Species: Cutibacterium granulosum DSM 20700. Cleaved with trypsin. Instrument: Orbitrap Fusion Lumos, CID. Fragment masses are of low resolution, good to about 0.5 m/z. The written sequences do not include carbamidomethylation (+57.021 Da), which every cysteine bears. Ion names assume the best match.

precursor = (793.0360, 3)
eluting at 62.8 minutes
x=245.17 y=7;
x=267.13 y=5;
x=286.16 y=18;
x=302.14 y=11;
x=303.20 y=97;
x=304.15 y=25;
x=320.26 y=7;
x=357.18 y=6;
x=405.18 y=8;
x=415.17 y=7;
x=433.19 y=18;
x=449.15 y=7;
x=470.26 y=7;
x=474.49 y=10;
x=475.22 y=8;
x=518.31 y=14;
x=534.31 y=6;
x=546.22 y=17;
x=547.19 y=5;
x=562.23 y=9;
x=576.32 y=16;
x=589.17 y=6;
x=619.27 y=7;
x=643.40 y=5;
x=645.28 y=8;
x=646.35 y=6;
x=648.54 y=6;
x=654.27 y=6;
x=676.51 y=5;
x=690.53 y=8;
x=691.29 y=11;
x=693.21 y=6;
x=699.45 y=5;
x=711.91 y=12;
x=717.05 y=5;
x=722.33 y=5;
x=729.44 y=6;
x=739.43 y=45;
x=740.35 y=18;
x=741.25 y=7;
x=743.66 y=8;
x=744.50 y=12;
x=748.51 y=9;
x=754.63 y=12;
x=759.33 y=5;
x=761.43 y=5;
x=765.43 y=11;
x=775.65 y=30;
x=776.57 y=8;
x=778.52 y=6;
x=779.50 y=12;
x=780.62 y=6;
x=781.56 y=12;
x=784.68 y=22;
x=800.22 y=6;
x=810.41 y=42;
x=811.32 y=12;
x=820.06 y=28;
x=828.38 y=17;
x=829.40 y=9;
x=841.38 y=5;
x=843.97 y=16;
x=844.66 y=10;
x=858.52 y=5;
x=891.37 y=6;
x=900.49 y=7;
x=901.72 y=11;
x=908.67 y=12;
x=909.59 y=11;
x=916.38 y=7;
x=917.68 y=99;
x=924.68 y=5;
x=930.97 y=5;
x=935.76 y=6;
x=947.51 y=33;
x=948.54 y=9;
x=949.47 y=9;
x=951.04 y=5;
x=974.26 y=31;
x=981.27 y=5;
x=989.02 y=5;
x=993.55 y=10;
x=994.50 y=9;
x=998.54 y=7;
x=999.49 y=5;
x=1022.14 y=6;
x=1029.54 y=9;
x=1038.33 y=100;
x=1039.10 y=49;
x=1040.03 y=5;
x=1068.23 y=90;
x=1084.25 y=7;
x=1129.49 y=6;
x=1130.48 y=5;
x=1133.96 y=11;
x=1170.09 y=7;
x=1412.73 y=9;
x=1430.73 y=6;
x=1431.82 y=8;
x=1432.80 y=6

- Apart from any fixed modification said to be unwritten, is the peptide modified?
  No, none to report.

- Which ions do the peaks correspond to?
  [(245.17, "b2"), (286.16, "y2-NH3"), (303.20, "y2"), (449.15, "b4"), (474.49, "y8²⁺"), (475.22, "y4"), (534.31, "a5"), (562.23, "b5"), (576.32, "y5"), (690.53, "y12²⁺"), (691.29, "b6"), (711.91, "y19³⁺"), (722.33, "y6-NH3"), (739.43, "y6"), (740.35, "y6+i"), (775.65, "y14²⁺ or b14-H2O²⁺"), (784.68, "b14²⁺"), (810.41, "y7"), (811.32, "y7+i"), (820.06, "b15²⁺"), (828.38, "b7"), (829.40, "b7+i"), (843.97, "y15²⁺"), (901.72, "b16²⁺"), (908.67, "y16²⁺"), (947.51, "y8"), (948.54, "y8+i"), (993.55, "y18²⁺"), (998.54, "b9"), (999.49, "b9+i"), (1038.33, "b19²⁺"), (1129.49, "b10"), (1412.73, "b13-H2O"), (1430.73, "b13")]

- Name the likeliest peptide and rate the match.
  DEFGIEHGIMTTVHAYTGDQR
P(correct): 99%